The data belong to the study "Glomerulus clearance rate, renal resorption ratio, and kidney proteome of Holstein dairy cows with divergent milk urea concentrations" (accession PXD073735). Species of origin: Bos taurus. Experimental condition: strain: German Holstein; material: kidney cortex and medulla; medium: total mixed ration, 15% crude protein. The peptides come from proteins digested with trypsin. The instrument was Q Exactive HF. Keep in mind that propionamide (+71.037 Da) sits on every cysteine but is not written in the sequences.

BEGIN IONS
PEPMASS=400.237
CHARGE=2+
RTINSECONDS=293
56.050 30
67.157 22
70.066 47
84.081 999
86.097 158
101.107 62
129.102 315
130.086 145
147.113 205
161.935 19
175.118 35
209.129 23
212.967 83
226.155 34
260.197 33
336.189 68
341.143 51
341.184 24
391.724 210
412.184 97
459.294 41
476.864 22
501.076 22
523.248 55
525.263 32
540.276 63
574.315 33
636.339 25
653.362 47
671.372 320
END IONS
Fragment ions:
147.11 y1 +K
260.20 y2 +I
459.29 y4 +QA
574.32 y5 +D
671.37 y6 +P
336.19 y6^2
226.16 b2 +KP
341.18 b3 +D
540.28 b5 +QA
653.36 b6 +I
129.10 y1-H2O
130.09 y1-NH3
209.13 b2-NH3
523.25 b5-NH3
636.34 b6-NH3
101.11 a1
391.72 precursor-NH3^2
341.14 internal PDQ
412.18 internal PDQA
525.26 internal PDQAI
70.07 immonium P
84.08 immonium K-NH3
86.10 immonium L/I
Peptide matches:
1. KPDQAIK, 0.99
Chemical formula: C35H62N10O11; Monoisotopic mass: 798.4600 Da; Intensity explained: 93%; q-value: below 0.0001; Source protein: Acylamino-acid-releasing enzyme (APEH, P80227); Organism: Bos taurus; Precursor neutral mass: 798.459 Da; Residues whose order the peaks leave open: Q4-A5